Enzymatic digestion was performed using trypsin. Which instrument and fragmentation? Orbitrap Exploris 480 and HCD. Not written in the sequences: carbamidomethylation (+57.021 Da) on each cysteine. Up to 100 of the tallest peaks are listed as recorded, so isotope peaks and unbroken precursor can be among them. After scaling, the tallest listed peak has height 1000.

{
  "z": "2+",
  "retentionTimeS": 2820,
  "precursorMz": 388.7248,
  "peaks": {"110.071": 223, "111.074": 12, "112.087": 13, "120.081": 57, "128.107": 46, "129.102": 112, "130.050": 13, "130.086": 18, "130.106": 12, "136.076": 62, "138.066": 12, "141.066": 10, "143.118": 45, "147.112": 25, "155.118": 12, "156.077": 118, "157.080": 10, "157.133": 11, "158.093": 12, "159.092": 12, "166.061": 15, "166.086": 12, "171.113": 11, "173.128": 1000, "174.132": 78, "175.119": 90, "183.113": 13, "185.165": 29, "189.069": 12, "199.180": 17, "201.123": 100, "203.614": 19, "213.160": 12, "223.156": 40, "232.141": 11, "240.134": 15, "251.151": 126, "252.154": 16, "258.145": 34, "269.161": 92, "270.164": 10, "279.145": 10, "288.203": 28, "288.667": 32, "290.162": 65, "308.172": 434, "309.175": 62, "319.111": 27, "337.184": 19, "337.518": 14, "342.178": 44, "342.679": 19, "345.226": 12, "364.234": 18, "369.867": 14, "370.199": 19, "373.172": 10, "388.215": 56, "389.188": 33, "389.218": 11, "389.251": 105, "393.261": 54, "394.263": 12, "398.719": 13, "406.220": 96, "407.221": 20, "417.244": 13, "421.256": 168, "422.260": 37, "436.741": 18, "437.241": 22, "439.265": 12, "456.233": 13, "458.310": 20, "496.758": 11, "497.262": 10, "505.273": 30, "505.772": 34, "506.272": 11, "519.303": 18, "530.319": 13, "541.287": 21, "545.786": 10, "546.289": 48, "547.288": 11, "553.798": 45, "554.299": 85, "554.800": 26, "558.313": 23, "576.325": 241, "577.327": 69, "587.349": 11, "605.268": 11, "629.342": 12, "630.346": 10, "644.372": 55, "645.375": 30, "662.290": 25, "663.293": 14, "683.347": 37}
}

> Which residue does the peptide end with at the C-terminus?
Histidine [H].

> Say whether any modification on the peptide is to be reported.
Negative.

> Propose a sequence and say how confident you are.
SIGIHLH
ID confidence: 95%
Runners-up: none close

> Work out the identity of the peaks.
173.13 is a2 | 308.17 is int GIH | 576.33 is y5 | 110.07 is H immonium | 421.26 is int IGIH | 251.15 is y2-H2O | 156.08 is y1 | 201.12 is b2 | 406.22 is y3 | 269.16 is y2 | 174.13 is a2 isotope | 577.33 is y5 isotope | 309.18 is int GIH isotope | 143.12 is int IG-CO | 422.26 is int IGIH isotope | 258.15 is b3 | 288.67 is y5++ | 407.22 is y3 isotope | 364.23 is int IHL | 519.30 is y4 | 252.15 is y2-H2O isotope | 240.13 is b3-H2O | 183.11 is b2-H2O | 138.07 is y1-H2O | 111.07 is H immonium isotope | 171.11 is int IG | 270.16 is y2 isotope | 157.08 is y1 isotope

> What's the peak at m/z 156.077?
Peak m/z 156.077 -> y1: the last residue (H), charge 1+.

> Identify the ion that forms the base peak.
m/z 173.128, ion a2, the first 2 residues (SI), charge 1+, minus CO.

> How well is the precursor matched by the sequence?
+1.3 ppm, based on a calculated m/z of 388.7243.

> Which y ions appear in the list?
y1, y2, y3, y4 and y5.